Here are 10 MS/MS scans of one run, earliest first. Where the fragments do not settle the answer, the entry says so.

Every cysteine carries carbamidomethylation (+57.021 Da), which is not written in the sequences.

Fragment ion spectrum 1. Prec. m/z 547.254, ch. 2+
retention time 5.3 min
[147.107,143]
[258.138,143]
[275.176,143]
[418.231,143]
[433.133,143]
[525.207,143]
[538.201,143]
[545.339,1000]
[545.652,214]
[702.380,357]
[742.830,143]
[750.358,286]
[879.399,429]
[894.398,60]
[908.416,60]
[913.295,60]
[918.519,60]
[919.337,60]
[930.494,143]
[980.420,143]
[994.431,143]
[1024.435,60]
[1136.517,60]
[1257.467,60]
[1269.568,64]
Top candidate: unknown

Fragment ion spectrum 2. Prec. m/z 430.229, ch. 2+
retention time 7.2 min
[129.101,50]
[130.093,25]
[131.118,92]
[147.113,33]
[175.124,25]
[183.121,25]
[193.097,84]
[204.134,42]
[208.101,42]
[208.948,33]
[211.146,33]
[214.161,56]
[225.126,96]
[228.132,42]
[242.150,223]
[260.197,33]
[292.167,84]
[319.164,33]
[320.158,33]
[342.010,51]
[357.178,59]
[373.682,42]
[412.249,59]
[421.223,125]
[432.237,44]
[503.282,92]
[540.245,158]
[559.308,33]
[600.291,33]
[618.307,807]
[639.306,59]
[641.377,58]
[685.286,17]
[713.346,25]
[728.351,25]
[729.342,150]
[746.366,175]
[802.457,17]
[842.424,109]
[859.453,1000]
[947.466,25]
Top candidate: LQDAIDGK
Conf.: almost certain
Modified residues: none; Elemental formula: C36H62N10O14; Calculated mass: 858.4447 Da
Assignments:
[129.101,50] (y1-H2O)
[130.093,25] (unassigned)
[131.118,92] (unassigned)
[147.113,33] (y1)
[175.124,25] (unassigned)
[183.121,25] (unassigned)
[193.097,84] (unassigned)
[204.134,42] (y2)
[208.101,42] (unassigned)
[208.948,33] (unassigned)
[211.146,33] (unassigned)
[214.161,56] (unassigned)
[225.126,96] (b2-NH3)
[228.132,42] (unassigned)
[242.150,223] (b2)
[260.197,33] (unassigned)
[292.167,84] (unassigned)
[319.164,33] (y3)
[320.158,33] (unassigned)
[342.010,51] (unassigned)
[357.178,59] (b3)
[373.682,42] (y7^2)
[412.249,59] (unassigned)
[421.223,125] (prec-H2O^2)
[432.237,44] (y4)
[503.282,92] (y5)
[540.245,158] (unassigned)
[559.308,33] (unassigned)
[600.291,33] (y6-H2O)
[618.307,807] (y6)
[639.306,59] (b6-NH3)
[641.377,58] (unassigned)
[685.286,17] (unassigned)
[713.346,25] (b7)
[728.351,25] (y7-H2O)
[729.342,150] (y7-NH3)
[746.366,175] (y7)
[802.457,17] (unassigned)
[842.424,109] (unassigned)
[859.453,1000] (prec)
[947.466,25] (unassigned)

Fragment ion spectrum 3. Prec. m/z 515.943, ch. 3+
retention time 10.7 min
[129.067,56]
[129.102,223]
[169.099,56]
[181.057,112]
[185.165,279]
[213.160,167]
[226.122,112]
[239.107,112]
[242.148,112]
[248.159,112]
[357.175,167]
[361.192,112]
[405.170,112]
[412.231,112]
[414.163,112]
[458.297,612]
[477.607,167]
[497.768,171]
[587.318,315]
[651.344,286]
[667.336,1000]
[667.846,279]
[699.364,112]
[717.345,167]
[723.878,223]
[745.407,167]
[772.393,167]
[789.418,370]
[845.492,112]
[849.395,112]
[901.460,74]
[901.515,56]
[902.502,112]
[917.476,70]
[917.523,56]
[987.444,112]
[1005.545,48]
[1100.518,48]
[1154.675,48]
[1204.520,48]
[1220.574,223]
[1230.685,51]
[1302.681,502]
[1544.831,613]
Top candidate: VLLGGEKNTDGDLSK
Conf.: highly likely
Modified residues: none; Elemental formula: C65H112N18O25; Calculated mass: 1544.8046 Da
Assignments:
[129.067,56] (unassigned)
[129.102,223] (y1-H2O)
[169.099,56] (unassigned)
[181.057,112] (unassigned)
[185.165,279] (a2)
[213.160,167] (b2)
[226.122,112] (unassigned)
[239.107,112] (unassigned)
[242.148,112] (unassigned)
[248.159,112] (unassigned)
[357.175,167] (internal LGGE)
[361.192,112] (unassigned)
[405.170,112] (unassigned)
[412.231,112] (unassigned)
[414.163,112] (unassigned)
[458.297,612] (unassigned)
[477.607,167] (unassigned)
[497.768,171] (unassigned)
[587.318,315] (unassigned)
[651.344,286] (unassigned)
[667.336,1000] (y13^2)
[667.846,279] (unassigned)
[699.364,112] (unassigned)
[717.345,167] (y7-H2O)
[723.878,223] (y14^2)
[745.407,167] (unassigned)
[772.393,167] (unassigned)
[789.418,370] (unassigned)
[845.492,112] (unassigned)
[849.395,112] (y8)
[901.460,74] (unassigned)
[901.515,56] (unassigned)
[902.502,112] (unassigned)
[917.476,70] (unassigned)
[917.523,56] (unassigned)
[987.444,112] (unassigned)
[1005.545,48] (unassigned)
[1100.518,48] (unassigned)
[1154.675,48] (unassigned)
[1204.520,48] (unassigned)
[1220.574,223] (y12)
[1230.685,51] (unassigned)
[1302.681,502] (unassigned)
[1544.831,613] (unassigned)

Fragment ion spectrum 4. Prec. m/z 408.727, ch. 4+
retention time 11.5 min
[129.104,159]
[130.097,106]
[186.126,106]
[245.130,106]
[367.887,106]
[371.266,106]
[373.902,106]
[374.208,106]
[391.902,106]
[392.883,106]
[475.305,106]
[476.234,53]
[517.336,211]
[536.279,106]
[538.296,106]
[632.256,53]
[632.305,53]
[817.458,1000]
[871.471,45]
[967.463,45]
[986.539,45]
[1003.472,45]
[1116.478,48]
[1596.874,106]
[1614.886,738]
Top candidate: unidentified

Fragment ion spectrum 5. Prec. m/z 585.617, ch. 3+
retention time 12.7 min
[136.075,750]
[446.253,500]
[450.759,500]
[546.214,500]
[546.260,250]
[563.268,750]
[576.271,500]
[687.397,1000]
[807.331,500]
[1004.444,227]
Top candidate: unassigned

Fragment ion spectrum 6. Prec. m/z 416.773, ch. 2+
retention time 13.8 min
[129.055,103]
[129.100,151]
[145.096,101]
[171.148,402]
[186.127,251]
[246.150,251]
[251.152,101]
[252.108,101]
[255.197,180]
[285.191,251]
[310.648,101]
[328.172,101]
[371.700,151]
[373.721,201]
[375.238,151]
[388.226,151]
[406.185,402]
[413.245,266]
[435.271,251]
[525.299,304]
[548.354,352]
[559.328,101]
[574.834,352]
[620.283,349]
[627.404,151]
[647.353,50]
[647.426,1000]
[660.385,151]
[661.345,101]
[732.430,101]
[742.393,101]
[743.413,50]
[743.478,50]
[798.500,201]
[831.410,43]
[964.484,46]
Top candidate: GKVILFR
Conf.: about even
Assignments:
[129.055,103] (unassigned)
[129.100,151] (unassigned)
[145.096,101] (unassigned)
[171.148,402] (unassigned)
[186.127,251] (b2)
[246.150,251] (unassigned)
[251.152,101] (unassigned)
[252.108,101] (unassigned)
[255.197,180] (unassigned)
[285.191,251] (b3)
[310.648,101] (unassigned)
[328.172,101] (unassigned)
[371.700,151] (unassigned)
[373.721,201] (unassigned)
[375.238,151] (unassigned)
[388.226,151] (unassigned)
[406.185,402] (unassigned)
[413.245,266] (unassigned)
[435.271,251] (y3)
[525.299,304] (unassigned)
[548.354,352] (y4)
[559.328,101] (unassigned)
[574.834,352] (unassigned)
[620.283,349] (unassigned)
[627.404,151] (unassigned)
[647.353,50] (unassigned)
[647.426,1000] (y5)
[660.385,151] (unassigned)
[661.345,101] (unassigned)
[732.430,101] (unassigned)
[742.393,101] (unassigned)
[743.413,50] (unassigned)
[743.478,50] (unassigned)
[798.500,201] (unassigned)
[831.410,43] (unassigned)
[964.484,46] (unassigned)

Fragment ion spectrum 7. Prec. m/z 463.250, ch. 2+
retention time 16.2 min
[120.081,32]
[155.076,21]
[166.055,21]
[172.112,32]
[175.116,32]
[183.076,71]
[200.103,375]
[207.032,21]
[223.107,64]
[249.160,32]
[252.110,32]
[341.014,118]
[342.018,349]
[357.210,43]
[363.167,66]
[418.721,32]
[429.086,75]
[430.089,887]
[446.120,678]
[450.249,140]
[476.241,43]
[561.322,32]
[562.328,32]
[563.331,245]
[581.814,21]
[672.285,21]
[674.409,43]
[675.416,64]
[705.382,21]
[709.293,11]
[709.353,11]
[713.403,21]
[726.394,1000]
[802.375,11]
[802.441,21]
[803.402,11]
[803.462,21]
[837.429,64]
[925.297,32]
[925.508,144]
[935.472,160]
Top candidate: AQYLFQR
Conf.: about even
Assignments:
[120.081,32] (imm F)
[155.076,21] (unassigned)
[166.055,21] (unassigned)
[172.112,32] (unassigned)
[175.116,32] (y1)
[183.076,71] (b2-NH3)
[200.103,375] (b2)
[207.032,21] (unassigned)
[223.107,64] (unassigned)
[249.160,32] (unassigned)
[252.110,32] (unassigned)
[341.014,118] (unassigned)
[342.018,349] (unassigned)
[357.210,43] (unassigned)
[363.167,66] (b3)
[418.721,32] (unassigned)
[429.086,75] (unassigned)
[430.089,887] (unassigned)
[446.120,678] (unassigned)
[450.249,140] (y3)
[476.241,43] (unassigned)
[561.322,32] (unassigned)
[562.328,32] (unassigned)
[563.331,245] (y4)
[581.814,21] (unassigned)
[672.285,21] (unassigned)
[674.409,43] (unassigned)
[675.416,64] (unassigned)
[705.382,21] (unassigned)
[709.293,11] (unassigned)
[709.353,11] (unassigned)
[713.403,21] (unassigned)
[726.394,1000] (y5)
[802.375,11] (unassigned)
[802.441,21] (unassigned)
[803.402,11] (unassigned)
[803.462,21] (unassigned)
[837.429,64] (y6-NH3)
[925.297,32] (unassigned)
[925.508,144] (unassigned)
[935.472,160] (unassigned)

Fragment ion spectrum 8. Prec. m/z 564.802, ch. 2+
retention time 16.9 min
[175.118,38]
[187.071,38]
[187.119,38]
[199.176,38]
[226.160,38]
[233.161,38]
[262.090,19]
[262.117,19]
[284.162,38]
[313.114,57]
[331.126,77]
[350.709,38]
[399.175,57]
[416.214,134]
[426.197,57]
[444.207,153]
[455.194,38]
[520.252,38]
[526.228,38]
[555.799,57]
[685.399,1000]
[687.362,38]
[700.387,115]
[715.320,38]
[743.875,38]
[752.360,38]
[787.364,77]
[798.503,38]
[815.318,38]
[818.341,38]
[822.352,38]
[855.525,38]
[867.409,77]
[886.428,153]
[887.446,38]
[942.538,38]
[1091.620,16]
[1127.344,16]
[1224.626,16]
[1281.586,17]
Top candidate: DASGLPTAAGLR
Conf.: about even
Assignments:
[175.118,38] (y1)
[187.071,38] (b2)
[187.119,38] (unassigned)
[199.176,38] (unassigned)
[226.160,38] (unassigned)
[233.161,38] (unassigned)
[262.090,19] (unassigned)
[262.117,19] (unassigned)
[284.162,38] (unassigned)
[313.114,57] (b4-H2O)
[331.126,77] (b4)
[350.709,38] (unassigned)
[399.175,57] (unassigned)
[416.214,134] (a5)
[426.197,57] (b5-H2O)
[444.207,153] (b5)
[455.194,38] (unassigned)
[520.252,38] (unassigned)
[526.228,38] (unassigned)
[555.799,57] (prec-H2O^2)
[685.399,1000] (y7)
[687.362,38] (unassigned)
[700.387,115] (unassigned)
[715.320,38] (unassigned)
[743.875,38] (unassigned)
[752.360,38] (unassigned)
[787.364,77] (unassigned)
[798.503,38] (unassigned)
[815.318,38] (unassigned)
[818.341,38] (unassigned)
[822.352,38] (unassigned)
[855.525,38] (unassigned)
[867.409,77] (unassigned)
[886.428,153] (unassigned)
[887.446,38] (unassigned)
[942.538,38] (y10)
[1091.620,16] (unassigned)
[1127.344,16] (unassigned)
[1224.626,16] (unassigned)
[1281.586,17] (unassigned)

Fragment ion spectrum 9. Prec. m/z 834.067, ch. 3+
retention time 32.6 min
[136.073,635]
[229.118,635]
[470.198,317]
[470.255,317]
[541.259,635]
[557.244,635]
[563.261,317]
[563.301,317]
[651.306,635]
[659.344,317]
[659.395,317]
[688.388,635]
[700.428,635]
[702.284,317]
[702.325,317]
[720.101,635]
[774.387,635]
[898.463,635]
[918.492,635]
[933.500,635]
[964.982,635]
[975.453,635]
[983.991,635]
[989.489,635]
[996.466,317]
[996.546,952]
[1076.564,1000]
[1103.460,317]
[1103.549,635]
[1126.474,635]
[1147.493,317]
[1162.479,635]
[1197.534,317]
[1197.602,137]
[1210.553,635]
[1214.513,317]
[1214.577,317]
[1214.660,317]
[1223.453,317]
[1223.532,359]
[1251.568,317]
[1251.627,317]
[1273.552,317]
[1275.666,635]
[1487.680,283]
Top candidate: not identified

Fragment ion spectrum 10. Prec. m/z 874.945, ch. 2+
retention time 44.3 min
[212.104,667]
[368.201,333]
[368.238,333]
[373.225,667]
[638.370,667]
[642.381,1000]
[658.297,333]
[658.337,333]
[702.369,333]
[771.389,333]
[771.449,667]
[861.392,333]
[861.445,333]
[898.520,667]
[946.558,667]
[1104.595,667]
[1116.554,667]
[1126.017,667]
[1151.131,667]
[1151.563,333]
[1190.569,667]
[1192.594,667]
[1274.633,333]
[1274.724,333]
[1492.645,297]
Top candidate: none found

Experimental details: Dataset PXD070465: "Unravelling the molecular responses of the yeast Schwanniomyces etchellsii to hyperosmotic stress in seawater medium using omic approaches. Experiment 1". Conditions of this sample: organism: Schwanniomyces etchellsii; strain: CECT 11406; material: yeast cells. Proteins were cut into peptides with trypsin. Which instrument? TripleTOF 6600+.